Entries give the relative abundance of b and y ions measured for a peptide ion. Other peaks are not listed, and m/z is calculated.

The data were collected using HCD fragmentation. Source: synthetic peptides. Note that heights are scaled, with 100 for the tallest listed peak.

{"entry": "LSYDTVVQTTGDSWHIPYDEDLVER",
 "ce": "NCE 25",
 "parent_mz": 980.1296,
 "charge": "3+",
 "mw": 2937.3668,
 "peak_mz": [1658.7809,1413.1487,1385.6696,1369.6327,1288.1010,1248.6107,1230.5875,1180.0637,1135.5266,1130.5294,1080.9952,1016.9660,966.4421,915.9183,906.4567,902.4310,887.4076,845.8890,829.8941,786.3781,778.3981,760.3835,693.3384,679.3297,631.3409,580.2613,568.2669,516.3140,479.2137,403.2299,364.1867,201.1234,175.1190],
 "ab": [3,10,6,12,16,12,22,29,99,100,52,47,26,18,6,6,5,5,8,4,10,17,5,24,3,18,5,11,27,2,3,27,11],
 "annotation": ["y13","y24^2","y11","y23^2","y22^2","y10","y21^2","y20^2","y9","y19^2","y18^2","y17^2","y16^2","y15^2","b8","b16^2","y14^2","b15^2","y13^2","y12^2","b7","y6","y11^2","b6","y5","b5","y9^2","y4","b4","y3","b3","b2","y1"]}

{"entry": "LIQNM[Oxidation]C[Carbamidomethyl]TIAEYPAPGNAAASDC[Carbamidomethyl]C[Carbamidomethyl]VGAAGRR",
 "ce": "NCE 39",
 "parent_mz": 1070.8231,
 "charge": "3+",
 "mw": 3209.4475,
 "peak_mz": [1689.7544,1350.6001,1298.0785,1279.5630,1218.0631,1208.5259,1167.5393,1110.9973,1075.4788,1010.9575,1006.4669,929.4258,880.8994,845.3809,796.8544,768.3438,711.3223,686.4056,675.8037,640.2852,616.3123,604.7666,587.3372,561.2505,530.3157,503.7371,469.2769,459.2786,388.2415,355.2340,343.7065,331.2201,294.1722,227.1754,175.1190],
 "ab": [3,3,10,4,17,4,19,41,14,54,53,99,14,100,5,10,13,5,10,13,9,10,11,4,3,47,7,4,6,11,2,3,4,20,52],
 "annotation": ["y17","y13","y25^2","y12","y24^2","y11","y23^2","y22^2","y21^2","y20^2","y9","y19^2","y18^2","y17^2","y16^2","y15^2","y14^2","y7","y13^2","y12^2","b5","y11^2","y6","y10^2","y5","y9^2","b4","y4","y3","b3","y7^2","y2","y6^2","b2","y1"]}

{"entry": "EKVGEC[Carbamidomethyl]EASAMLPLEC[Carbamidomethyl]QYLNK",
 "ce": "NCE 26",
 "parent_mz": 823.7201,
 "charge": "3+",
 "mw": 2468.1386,
 "peak_mz": [1305.5813,1277.6559,1192.4973,1164.5718,1067.5190,1061.4568,1048.4603,954.4349,825.3923,703.3079,665.3617,653.2943,639.3315,596.7523,582.7896,537.3031,531.2321,414.2347,374.2398,357.2133,261.1557,258.1448,147.1128],
 "ab": [24,8,23,100,7,12,2,18,13,2,2,5,12,9,84,6,9,1,5,2,9,1,4],
 "annotation": ["b12","y10","b11","y9","y8","b10","b18^2","y7","y6","b6","y5","b12^2","y10^2","b11^2","y9^2","y4","b10^2","b4","y3","b3","y2","b2","y1"]}

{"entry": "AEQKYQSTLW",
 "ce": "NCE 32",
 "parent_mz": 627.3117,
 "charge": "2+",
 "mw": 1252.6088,
 "peak_mz": [1053.5364,1049.5262,936.4421,925.4778,835.3945,797.3828,748.3624,634.3195,620.3038,527.2719,506.2609,468.7247,457.2405,418.2009,374.6848,329.1456,318.1812,205.0972,201.0870],
 "ab": [5,9,16,6,7,2,21,1,17,1,2,1,7,1,4,16,34,100,27],
 "annotation": ["y8","b9","b8","y7","b7","y6","b6","y5","b5","y8^2","y4","b8^2","b4","b7^2","b6^2","b3","y2","y1","b2"]}

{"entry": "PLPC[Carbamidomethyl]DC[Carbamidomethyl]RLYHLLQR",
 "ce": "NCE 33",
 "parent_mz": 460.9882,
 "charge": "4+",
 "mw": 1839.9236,
 "peak_mz": [767.3743,687.3589,666.4045,629.8455,544.2695,529.3456,420.2328,416.2616,303.1775,211.1441,175.1190],
 "ab": [58,22,7,30,100,20,20,21,9,18,15],
 "annotation": ["y11^2","y10^2","y5","y9^2","y12^3","y4","y9^3","y3","y2","b2","y1"]}

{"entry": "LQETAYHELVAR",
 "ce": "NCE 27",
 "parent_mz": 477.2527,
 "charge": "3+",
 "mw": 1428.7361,
 "peak_mz": [1059.5582,958.5105,887.4734,724.4100,658.8333,628.3195,594.8040,587.3511,543.2773,543.2667,530.2827,486.7247,479.7589,472.2402,458.3085,444.2403,422.2034,371.1925,362.7086,345.2245,246.1561,242.1499,175.1190],
 "ab": [2,4,7,21,23,1,100,22,1,1,32,1,16,2,11,16,1,3,16,6,5,30,4],
 "annotation": ["y9","y8","y7","y6","y11^2","b11^2","y10^2","y5","b5","b9^2","y9^2","b8^2","y8^2","b4","y4","y7^2","b7^2","b3","y6^2","y3","y2","b2","y1"]}

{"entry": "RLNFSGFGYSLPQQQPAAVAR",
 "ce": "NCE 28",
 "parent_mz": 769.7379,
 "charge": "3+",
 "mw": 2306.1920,
 "peak_mz": [1467.7379,1265.6960,1242.6266,1178.6641,1129.5425,1065.5800,1042.5105,968.5272,962.4892,879.4471,862.4312,840.4686,822.4257,798.4019,743.3940,734.3726,712.4100,675.3573,670.3433,618.3358,589.8356,584.3515,565.2749,533.2936,531.3038,521.7589,487.2987,484.7672,440.2272,420.7379,416.2616,384.2354,345.2245,292.6794,270.1924,246.1561,175.1190],
 "ab": [2,1,45,2,17,68,8,8,2,16,3,22,13,2,2,1,19,6,1,3,7,59,7,100,3,2,2,3,5,1,4,1,6,5,1,8,4],
 "annotation": ["b13","y12","b11","y11","b10","y10","b9","y9","y18^2","b8","b15^2","y8","b7","b14^2","y14^2","b13^2","y7","b6","b12^2","b5","y11^2","y6","b10^2","y10^2","b4","b9^2","y5","y9^2","b8^2","y8^2","y4","b3","y3","y6^2","b2","y2","y1"]}

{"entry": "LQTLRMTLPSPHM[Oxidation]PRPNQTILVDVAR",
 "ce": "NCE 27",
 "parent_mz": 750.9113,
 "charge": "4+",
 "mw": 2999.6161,
 "peak_mz": [1141.6398,1079.0835,1022.5414,957.5550,930.4991,920.4984,886.8159,844.4709,813.4432,777.0804,739.9255,688.3794,682.0301,672.4039,620.6685,619.8499,559.3198,460.2514,345.2245,242.1499,175.1190],
 "ab": [43,19,85,100,94,66,51,40,59,40,84,31,32,56,96,34,22,29,74,50,49],
 "annotation": ["b10","y19^2","y18^2","b8","y16^2","y24^3","y23^3","b7","y14^2","b20^3","y13^2","b12^2","y18^3","y6","y16^3","b11^2","y5","y4","y3","b2","y1"]}

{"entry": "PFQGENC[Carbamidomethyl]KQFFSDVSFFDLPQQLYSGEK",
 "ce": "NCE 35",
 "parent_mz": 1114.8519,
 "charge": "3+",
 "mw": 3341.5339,
 "peak_mz": [1658.8060,1585.6740,1571.7740,1470.6471,1424.7056,1383.6150,1277.6372,1236.5466,1162.6102,1090.9728,1089.4781,1049.5262,961.4196,952.4734,886.3909,833.3246,824.4149,793.3406,735.8271,696.3563,692.3112,673.2940,618.7770,583.2722,581.8088,559.2511,545.2427,525.2667,430.2085,420.2089,373.1870,333.1768,245.1284,147.1128],
 "ab": [9,4,6,3,14,6,19,7,17,2,7,100,10,6,5,8,14,19,3,19,2,9,6,34,2,10,5,12,4,30,29,10,28,4],
 "annotation": ["y14","b13","y13","b12","y12","b11","y11","b10","y10","b18^2","b9","y9","b8","y8","b15^2","b7","y7","b13^2","b12^2","y6","b11^2","b6","b10^2","y5","y10^2","b5","b9^2","y9^2","b4","y4","b3","y3","b2","y1"]}

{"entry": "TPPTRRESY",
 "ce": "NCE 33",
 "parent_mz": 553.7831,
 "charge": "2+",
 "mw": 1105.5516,
 "peak_mz": [1005.5112,908.4584,503.2592,463.2462,454.7329,419.7301,355.2088,296.1605,269.1132,199.1077,182.0812],
 "ab": [10,39,100,24,42,30,15,7,7,49,11],
 "annotation": ["y8","y7","y8^2","b8^2","y7^2","b7^2","b6^2","b3","y2","b2","y1"]}

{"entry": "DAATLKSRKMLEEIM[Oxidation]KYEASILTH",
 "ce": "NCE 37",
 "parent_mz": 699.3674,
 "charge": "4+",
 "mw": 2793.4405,
 "peak_mz": [933.4677,867.4499,793.9322,770.4043,641.3617,570.3246,483.2926,370.2085,359.1561,258.1085,257.1244,187.0713,156.0768],
 "ab": [9,7,4,10,8,5,2,6,5,6,27,24,100],
 "annotation": ["y8","b15^2","b14^2","y7","y6","y5","y4","y3","b4","b3","y2","b2","y1"]}

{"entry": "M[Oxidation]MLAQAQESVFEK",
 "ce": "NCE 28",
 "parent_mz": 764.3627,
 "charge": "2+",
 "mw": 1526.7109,
 "peak_mz": [1380.6827,1252.5701,1249.6423,1136.5582,1105.5016,1065.5211,937.4625,866.4254,790.3586,738.3668,690.8450,662.3000,625.3248,609.3243,591.2629,568.7828,533.2642,522.2922,463.2043,423.2238,392.1672,279.0832,276.1554,147.1128],
 "ab": [4,1,40,90,2,44,55,24,4,14,1,8,4,17,9,2,2,7,22,24,100,72,8,9],
 "annotation": ["y12","b11","y11","y10","b10","y9","y8","y7","b7","y6","y12^2","b6","y11^2","y5","b5","y10^2","y9^2","y4","b4","y3","b3","b2","y2","y1"]}